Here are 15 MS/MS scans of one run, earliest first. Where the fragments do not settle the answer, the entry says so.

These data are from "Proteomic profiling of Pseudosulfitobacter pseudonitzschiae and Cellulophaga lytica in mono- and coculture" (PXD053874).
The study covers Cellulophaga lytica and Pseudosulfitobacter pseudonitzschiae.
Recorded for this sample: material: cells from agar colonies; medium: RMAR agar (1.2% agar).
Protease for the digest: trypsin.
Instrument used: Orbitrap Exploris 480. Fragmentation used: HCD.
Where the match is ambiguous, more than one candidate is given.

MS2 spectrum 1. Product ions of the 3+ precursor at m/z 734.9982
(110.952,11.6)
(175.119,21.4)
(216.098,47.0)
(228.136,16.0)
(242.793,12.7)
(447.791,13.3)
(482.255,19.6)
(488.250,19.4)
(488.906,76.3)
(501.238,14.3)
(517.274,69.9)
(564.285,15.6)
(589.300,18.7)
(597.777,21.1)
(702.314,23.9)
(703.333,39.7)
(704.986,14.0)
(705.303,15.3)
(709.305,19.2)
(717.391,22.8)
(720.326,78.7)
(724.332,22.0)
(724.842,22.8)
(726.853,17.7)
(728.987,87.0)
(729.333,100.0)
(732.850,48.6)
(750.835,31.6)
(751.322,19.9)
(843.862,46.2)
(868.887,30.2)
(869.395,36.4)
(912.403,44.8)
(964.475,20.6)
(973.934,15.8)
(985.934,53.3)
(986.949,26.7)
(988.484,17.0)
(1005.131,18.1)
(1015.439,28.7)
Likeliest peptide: TNFSSSDNRGYRDGEPGSTR
Assignment confidence: 0.90
Elemental formula: C88H135N31O36 | Monoisotopic mass: 2201.9686 Da | Error: +1.9 ppm | Neutral mass: 2201.973 Da
Ion assignments:
m/z 175.119: y_1
m/z 517.274: y_5
m/z 703.333: y_7
m/z 597.777: y_11²⁺
m/z 732.850: y_13²⁺
m/z 216.098: b_2
m/z 750.835: b_13²⁺
m/z 843.862: b_15²⁺
m/z 724.332: y_13-NH3²⁺
m/z 868.887: y_16-NH3²⁺
m/z 912.403: y_17-NH3²⁺
m/z 985.934: y_18-NH3²⁺
m/z 728.987: precursor-H2O³⁺
m/z 729.333: precursor-NH3³⁺
m/z 869.395: y_16-NH3²⁺+i

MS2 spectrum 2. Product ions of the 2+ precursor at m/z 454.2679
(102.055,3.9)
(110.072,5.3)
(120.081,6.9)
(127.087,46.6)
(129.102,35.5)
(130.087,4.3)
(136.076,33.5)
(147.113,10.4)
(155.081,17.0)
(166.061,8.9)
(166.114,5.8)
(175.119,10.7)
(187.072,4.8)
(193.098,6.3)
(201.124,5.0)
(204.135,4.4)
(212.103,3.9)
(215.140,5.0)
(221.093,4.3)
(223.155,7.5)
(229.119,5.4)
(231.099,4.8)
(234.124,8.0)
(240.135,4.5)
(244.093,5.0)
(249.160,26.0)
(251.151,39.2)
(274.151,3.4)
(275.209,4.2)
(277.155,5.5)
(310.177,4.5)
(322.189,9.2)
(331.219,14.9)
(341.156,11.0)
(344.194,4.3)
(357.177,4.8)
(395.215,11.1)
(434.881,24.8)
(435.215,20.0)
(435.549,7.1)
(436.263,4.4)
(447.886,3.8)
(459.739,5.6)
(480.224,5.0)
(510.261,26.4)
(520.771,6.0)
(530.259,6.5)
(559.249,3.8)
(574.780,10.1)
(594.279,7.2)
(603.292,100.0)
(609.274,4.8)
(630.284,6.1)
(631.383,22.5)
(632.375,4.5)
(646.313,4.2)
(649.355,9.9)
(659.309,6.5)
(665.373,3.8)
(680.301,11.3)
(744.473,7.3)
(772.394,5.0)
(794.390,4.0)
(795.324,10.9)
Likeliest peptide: YINELKK
Assignment confidence: 0.45
Close rivals: YLKENLK (0.10)
The fragments do not clearly separate these candidates.
Neutral mass: 906.521 Da
Ion assignments (best match):
m/z 147.113: y_1
m/z 275.209: y_2
m/z 631.383: y_5
m/z 744.473: y_6
m/z 277.155: b_2
m/z 129.102: y_1-H2O
m/z 130.087: y_1-NH3
m/z 249.160: a_2
m/z 102.055: imm. E
m/z 136.076: imm. Y

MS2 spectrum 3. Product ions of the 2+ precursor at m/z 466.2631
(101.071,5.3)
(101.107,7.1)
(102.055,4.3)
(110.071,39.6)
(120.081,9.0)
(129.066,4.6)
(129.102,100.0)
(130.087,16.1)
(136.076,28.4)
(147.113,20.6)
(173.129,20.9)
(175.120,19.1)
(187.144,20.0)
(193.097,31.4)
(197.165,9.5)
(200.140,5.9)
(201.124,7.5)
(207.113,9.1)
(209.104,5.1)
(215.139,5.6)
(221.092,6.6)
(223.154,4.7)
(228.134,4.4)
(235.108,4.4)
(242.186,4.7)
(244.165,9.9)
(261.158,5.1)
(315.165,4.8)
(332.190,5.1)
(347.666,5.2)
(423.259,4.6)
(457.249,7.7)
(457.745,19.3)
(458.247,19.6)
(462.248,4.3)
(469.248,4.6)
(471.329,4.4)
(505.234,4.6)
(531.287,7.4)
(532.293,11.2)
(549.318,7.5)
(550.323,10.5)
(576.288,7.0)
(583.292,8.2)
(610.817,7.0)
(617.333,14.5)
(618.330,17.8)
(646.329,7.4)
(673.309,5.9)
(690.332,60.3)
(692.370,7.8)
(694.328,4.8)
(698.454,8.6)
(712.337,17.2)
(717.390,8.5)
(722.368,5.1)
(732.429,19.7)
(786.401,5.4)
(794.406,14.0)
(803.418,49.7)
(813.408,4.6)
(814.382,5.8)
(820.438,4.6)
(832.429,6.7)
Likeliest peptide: KINNWTR
Assignment confidence: 0.85
Elemental formula: C41H66N14O11 | Monoisotopic mass: 930.5035 Da | Error: +8.7 ppm | Neutral mass: 930.512 Da
Ion assignments:
m/z 175.120: y_1
m/z 462.248: y_3
m/z 576.288: y_4
m/z 690.332: y_5
m/z 803.418: y_6
m/z 242.186: b_2
m/z 673.309: y_5-NH3
m/z 101.107: a_1
m/z 457.249: precursor-H2O²⁺
m/z 457.745: precursor-NH3²⁺
m/z 458.247: precursor-NH3²⁺+i

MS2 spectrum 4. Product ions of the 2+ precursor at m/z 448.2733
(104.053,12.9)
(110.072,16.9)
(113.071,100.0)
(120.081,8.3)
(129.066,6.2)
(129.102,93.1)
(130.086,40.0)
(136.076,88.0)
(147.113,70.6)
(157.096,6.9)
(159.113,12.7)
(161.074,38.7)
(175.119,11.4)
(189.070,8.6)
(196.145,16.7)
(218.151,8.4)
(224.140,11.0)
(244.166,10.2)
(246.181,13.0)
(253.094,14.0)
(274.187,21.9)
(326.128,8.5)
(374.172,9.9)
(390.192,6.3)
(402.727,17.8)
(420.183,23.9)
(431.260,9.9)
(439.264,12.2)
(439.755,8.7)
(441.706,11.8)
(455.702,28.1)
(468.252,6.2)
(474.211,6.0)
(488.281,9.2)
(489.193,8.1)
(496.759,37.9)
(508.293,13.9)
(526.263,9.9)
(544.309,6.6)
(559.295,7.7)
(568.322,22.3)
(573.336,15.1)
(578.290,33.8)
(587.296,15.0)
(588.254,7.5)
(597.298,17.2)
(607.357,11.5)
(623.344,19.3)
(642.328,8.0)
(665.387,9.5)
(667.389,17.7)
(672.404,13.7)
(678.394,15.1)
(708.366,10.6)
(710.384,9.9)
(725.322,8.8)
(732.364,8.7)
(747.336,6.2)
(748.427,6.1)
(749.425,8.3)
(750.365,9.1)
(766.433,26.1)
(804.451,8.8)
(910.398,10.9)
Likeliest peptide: APAAKAPAAK
Assignment confidence: 0.30
Close rivals: KTIEYIK selected as M+1 (0.10)
The fragments do not clearly separate these candidates.
Neutral mass: 894.532 Da
Ion assignments (best match):
m/z 147.113: y_1
m/z 218.151: y_2
m/z 439.264: b_5
m/z 607.357: b_7
m/z 678.394: b_8
m/z 749.425: b_9
m/z 129.102: y_1-H2O
m/z 130.086: y_1-NH3
m/z 439.755: precursor-NH3²⁺
Probably co-isolated: GMYGMHVHNAVK (3+), giving b_2 189.070, y_2 246.181, y_4 431.260, y_5 568.322, y_6 667.389, y_7 804.451

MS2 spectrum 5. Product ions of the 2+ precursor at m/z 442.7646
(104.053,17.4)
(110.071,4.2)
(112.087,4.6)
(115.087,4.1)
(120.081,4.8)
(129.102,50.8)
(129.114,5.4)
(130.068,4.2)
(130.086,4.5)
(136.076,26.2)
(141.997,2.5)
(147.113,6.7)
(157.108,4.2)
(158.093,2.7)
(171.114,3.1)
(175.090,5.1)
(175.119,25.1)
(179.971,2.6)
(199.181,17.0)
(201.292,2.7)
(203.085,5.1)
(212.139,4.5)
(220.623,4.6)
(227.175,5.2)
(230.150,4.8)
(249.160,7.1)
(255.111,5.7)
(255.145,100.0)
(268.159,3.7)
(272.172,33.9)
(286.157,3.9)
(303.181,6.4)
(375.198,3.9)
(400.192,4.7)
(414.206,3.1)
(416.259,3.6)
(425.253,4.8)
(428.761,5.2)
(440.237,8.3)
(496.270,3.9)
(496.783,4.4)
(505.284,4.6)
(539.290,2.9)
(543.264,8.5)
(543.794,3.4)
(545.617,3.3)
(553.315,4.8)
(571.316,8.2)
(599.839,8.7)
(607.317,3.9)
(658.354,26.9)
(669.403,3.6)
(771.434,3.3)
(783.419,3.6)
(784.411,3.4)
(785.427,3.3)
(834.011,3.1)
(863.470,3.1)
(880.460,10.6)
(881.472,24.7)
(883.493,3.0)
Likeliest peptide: IISPVNNK
Assignment confidence: 0.85
Elemental formula: C39H69N11O12 | Monoisotopic mass: 883.5127 Da | Error: +2.2 ppm | Neutral mass: 883.515 Da
Ion assignments:
m/z 147.113: y_1
m/z 375.198: y_3
m/z 571.316: y_5
m/z 658.354: y_6
m/z 771.434: y_7
m/z 227.175: b_2
m/z 129.102: y_1-H2O
m/z 130.086: y_1-NH3
m/z 199.181: a_2

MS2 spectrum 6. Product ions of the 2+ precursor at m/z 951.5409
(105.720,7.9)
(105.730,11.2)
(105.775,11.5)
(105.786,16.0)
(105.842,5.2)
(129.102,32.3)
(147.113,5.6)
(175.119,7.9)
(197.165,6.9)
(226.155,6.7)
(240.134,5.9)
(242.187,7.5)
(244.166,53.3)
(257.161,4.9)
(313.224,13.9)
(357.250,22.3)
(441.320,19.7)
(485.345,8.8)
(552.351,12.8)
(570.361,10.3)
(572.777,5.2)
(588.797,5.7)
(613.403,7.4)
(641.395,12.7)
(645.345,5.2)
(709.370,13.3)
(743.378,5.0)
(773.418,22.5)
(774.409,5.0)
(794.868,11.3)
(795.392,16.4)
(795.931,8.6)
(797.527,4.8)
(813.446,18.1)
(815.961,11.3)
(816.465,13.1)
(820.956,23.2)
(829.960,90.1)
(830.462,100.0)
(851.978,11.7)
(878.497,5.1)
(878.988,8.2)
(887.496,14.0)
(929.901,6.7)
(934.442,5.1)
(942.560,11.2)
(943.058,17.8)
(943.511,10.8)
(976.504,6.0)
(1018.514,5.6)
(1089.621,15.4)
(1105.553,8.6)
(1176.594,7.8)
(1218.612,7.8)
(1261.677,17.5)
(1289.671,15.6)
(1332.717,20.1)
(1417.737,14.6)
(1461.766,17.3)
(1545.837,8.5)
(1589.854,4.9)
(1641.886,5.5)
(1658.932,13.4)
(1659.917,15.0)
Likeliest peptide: KAIISGAGIAGLAAAYELGR
Assignment confidence: 0.70
Neutral mass: 1901.067 Da
Ion assignments:
m/z 175.119: y_1
m/z 1261.677: y_13
m/z 1332.717: y_14
m/z 1589.854: y_17
m/z 851.978: y_18²⁺
m/z 887.496: y_19²⁺
m/z 313.224: b_3
m/z 570.361: b_6
m/z 641.395: b_7
m/z 878.497: y_19-H2O²⁺
m/z 878.988: y_19-NH3²⁺
m/z 552.351: b_6-H2O
m/z 613.403: a_7

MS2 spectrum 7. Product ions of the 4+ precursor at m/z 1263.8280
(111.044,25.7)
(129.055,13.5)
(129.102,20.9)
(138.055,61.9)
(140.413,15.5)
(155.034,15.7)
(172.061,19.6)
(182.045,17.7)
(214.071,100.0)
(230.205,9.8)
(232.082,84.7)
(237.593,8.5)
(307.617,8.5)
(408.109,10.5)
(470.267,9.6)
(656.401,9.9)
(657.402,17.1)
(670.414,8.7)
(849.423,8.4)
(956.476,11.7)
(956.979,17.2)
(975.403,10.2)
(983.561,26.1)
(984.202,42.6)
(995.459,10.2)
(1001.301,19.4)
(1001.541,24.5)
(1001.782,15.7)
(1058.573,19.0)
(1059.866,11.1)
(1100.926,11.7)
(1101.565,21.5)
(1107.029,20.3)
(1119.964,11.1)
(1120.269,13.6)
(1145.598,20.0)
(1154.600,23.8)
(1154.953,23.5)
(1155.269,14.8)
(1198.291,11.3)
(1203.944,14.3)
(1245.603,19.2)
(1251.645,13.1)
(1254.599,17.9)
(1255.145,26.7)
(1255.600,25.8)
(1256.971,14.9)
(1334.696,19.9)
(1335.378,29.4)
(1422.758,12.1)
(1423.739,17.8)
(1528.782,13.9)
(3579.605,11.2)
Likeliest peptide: no peptide assigned
Neutral mass: 5051.283 Da

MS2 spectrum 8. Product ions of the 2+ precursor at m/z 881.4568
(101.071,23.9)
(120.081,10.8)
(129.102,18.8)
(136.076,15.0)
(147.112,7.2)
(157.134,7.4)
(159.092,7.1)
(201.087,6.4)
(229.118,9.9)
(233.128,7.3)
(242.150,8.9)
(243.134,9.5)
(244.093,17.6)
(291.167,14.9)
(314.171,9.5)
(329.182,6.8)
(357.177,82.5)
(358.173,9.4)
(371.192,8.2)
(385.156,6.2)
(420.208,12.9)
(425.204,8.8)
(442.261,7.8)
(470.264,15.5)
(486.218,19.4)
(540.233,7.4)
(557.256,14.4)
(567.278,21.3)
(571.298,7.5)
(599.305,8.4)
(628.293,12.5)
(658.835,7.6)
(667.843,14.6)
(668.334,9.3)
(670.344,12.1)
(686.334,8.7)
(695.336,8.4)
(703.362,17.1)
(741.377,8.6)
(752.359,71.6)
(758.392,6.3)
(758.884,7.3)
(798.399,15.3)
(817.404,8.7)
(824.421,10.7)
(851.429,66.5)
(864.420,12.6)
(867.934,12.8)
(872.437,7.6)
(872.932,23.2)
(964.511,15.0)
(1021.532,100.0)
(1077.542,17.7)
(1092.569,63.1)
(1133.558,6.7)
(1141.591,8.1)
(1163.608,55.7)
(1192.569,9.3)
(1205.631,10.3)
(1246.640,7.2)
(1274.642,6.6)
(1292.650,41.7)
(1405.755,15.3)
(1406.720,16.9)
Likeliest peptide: unknown
Neutral mass: 1760.899 Da

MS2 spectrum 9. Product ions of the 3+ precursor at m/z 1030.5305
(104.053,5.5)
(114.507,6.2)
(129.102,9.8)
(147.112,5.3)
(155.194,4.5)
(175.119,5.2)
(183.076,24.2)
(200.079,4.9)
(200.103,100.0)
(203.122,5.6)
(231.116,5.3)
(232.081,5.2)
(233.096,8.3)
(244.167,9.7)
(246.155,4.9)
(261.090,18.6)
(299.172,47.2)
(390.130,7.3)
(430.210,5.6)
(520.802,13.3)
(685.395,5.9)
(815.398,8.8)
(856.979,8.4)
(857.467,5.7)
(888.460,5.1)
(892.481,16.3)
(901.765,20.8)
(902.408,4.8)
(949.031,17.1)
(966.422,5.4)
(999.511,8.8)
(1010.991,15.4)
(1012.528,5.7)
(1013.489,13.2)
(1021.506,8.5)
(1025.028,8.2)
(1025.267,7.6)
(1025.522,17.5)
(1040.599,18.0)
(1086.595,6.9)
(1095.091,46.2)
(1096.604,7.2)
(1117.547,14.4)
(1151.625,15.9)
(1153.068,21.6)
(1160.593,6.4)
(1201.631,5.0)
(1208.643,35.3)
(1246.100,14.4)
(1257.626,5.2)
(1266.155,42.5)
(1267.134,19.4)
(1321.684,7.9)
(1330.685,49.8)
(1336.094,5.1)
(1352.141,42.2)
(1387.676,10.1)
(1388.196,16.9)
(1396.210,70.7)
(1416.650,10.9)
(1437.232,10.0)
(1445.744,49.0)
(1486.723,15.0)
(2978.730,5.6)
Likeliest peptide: unassigned
Neutral mass: 3088.570 Da

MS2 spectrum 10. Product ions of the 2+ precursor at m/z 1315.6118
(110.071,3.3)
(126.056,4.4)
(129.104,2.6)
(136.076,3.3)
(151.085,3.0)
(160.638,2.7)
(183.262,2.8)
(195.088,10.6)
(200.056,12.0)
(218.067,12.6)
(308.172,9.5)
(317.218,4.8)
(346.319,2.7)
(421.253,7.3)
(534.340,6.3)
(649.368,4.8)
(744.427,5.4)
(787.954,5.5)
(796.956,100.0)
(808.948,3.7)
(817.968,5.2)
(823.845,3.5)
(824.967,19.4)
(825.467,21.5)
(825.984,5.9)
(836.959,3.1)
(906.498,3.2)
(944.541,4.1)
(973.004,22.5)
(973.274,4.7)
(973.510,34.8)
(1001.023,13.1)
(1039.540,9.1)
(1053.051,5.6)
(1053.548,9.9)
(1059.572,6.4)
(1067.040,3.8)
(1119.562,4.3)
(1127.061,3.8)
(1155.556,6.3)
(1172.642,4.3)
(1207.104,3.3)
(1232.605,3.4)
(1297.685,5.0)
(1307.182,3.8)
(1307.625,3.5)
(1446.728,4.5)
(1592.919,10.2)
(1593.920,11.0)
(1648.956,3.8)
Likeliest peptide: not identified
Neutral mass: 2629.209 Da

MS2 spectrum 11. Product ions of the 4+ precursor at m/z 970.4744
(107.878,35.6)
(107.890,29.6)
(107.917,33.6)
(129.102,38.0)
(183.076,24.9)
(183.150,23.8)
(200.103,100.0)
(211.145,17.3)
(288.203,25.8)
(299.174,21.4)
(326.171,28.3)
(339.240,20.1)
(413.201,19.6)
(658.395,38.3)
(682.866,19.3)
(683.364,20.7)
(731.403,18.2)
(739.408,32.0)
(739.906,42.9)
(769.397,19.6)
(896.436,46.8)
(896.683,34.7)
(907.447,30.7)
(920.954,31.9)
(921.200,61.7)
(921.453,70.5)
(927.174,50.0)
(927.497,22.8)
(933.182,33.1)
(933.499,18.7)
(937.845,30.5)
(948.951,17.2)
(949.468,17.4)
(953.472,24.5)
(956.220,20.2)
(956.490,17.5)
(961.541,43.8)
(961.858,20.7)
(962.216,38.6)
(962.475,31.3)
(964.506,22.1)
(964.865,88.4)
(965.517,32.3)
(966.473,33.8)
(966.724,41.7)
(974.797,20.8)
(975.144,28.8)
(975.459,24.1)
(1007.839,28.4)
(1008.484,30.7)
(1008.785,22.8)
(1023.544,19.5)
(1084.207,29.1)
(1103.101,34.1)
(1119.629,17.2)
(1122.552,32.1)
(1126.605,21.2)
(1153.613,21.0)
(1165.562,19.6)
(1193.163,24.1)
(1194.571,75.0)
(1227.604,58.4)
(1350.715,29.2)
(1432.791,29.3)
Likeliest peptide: no peptide assigned
Neutral mass: 3877.868 Da

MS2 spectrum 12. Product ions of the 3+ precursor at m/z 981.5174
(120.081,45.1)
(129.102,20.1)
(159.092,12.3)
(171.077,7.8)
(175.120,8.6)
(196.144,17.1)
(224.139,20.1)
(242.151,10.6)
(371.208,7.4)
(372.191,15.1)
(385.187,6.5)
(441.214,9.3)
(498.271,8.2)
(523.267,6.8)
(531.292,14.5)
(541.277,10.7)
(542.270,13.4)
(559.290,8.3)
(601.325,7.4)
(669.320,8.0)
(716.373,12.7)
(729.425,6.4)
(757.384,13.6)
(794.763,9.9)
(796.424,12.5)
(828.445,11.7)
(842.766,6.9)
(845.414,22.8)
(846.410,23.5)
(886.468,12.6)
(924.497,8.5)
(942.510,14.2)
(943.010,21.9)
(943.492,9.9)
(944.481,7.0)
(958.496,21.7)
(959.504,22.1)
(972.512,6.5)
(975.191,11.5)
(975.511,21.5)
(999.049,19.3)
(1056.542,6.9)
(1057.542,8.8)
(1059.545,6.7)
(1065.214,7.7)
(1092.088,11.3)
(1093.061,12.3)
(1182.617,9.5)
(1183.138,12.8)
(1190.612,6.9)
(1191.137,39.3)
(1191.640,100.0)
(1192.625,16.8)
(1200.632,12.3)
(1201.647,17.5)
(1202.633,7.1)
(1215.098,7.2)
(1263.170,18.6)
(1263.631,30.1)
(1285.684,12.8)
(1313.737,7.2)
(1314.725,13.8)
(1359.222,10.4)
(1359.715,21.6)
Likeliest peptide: no confident match
Neutral mass: 2941.530 Da

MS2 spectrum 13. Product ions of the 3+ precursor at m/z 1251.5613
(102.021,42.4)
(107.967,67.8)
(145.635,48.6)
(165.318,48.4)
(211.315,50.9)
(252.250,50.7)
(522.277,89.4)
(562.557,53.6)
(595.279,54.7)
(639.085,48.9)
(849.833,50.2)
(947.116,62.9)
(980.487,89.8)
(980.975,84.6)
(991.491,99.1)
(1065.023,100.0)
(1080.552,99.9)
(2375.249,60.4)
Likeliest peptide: unassigned
Neutral mass: 3751.662 Da

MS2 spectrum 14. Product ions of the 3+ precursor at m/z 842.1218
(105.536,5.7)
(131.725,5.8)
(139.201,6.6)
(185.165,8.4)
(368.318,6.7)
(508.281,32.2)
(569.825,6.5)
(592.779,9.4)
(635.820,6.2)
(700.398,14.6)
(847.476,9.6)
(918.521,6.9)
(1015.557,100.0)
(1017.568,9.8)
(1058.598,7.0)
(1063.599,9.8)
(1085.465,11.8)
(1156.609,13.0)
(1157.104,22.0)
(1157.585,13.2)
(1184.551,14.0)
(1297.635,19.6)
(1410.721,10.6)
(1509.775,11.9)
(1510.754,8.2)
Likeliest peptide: no peptide assigned
Neutral mass: 2523.344 Da

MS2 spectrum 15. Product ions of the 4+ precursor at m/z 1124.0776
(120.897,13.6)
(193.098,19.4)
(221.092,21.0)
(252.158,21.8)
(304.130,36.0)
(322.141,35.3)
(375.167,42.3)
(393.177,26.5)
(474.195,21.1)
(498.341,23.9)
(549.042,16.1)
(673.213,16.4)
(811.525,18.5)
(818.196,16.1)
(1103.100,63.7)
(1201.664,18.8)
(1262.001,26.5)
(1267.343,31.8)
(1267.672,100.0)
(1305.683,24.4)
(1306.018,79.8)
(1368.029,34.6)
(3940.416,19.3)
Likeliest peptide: GYTAWDPTSAAFIYDKTLC[+71.0371]IPTIFVSYTGEALDNKAPLLR
Assignment confidence: 0.60
Neutral mass: 4492.281 Da
Ion assignments:
m/z 498.341: y_4
m/z 1103.100: y_20²⁺
m/z 1267.343: y_34³⁺
m/z 1305.683: y_35³⁺
m/z 221.092: b_2
m/z 322.141: b_3
m/z 393.177: b_4
m/z 304.130: b_3-H2O
m/z 375.167: b_4-H2O
m/z 193.098: a_2
m/z 1267.672: y_34³⁺+i
m/z 1306.018: y_35³⁺+i